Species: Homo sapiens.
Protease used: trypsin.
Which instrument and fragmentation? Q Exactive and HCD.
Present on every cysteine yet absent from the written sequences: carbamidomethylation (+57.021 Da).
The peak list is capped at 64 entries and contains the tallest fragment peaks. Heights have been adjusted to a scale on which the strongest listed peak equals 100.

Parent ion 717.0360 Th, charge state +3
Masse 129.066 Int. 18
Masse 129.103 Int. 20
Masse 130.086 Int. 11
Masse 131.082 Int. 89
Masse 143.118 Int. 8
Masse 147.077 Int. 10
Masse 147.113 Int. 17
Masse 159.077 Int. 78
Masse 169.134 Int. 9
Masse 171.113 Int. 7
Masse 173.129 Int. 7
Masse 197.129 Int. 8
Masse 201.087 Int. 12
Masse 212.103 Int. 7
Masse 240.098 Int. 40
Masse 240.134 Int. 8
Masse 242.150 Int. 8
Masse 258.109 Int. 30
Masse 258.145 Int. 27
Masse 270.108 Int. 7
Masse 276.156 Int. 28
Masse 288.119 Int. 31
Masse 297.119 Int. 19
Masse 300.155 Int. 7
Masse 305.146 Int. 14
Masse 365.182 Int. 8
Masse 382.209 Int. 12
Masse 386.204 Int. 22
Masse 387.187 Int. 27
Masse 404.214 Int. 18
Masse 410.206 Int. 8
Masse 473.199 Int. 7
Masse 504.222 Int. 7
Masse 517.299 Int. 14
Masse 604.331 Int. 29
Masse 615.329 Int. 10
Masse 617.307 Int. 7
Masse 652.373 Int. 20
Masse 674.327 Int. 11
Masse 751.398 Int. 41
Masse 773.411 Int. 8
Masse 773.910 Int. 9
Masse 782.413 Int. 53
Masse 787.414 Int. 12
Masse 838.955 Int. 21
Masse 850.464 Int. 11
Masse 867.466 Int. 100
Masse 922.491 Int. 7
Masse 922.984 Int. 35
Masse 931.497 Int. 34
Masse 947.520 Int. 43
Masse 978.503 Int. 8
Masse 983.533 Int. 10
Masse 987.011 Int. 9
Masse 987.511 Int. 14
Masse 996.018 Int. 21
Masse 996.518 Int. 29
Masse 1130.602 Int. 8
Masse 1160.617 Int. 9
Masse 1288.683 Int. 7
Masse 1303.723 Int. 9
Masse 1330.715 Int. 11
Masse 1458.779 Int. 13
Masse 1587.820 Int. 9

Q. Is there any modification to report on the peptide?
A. No, none to report.

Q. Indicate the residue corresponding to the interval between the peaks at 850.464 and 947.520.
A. Observed 97.056, residue mass 97.053, matched to proline (P).

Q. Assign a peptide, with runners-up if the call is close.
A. SAEQGLEMSRLPVFSLQEK, 0.99

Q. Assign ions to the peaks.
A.
129.103: y1-H2O+
130.086: y1-NH3+
131.082: a2+
143.118: internal GL-CO
147.113: y1+
159.077: b2+
169.134: internal PV-CO
171.113: internal GL
197.129: internal PV
201.087: internal AE
240.098: internal EQ-H2O
242.150: internal LQ
258.109: internal EQ
258.145: y2-H2O+
270.108: b3-H2O+
276.156: y2+
288.119: b3+
300.155: internal GLE
386.204: y3-H2O+
387.187: y3-NH3+
404.214: y3+
473.199: b5+
504.222: internal EMSR
517.299: y4+
604.331: y5+
652.373: y11++
751.398: y6+
773.411: y13-H2O++
773.910: y13-H2O++ isotope
782.413: y13++
838.955: y14++
850.464: y7+
867.466: y15++
922.491: y16-H2O++
922.984: y16-NH3++
931.497: y16++
947.520: y8+
987.011: y17-H2O++
987.511: y17-NH3++
996.018: y17++
996.518: y17++ isotope

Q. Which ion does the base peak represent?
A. The ion observed at m/z 867.466 is y15++. It represents the last 15 residues (GLEMSRLPVFSLQEK), charge 2+.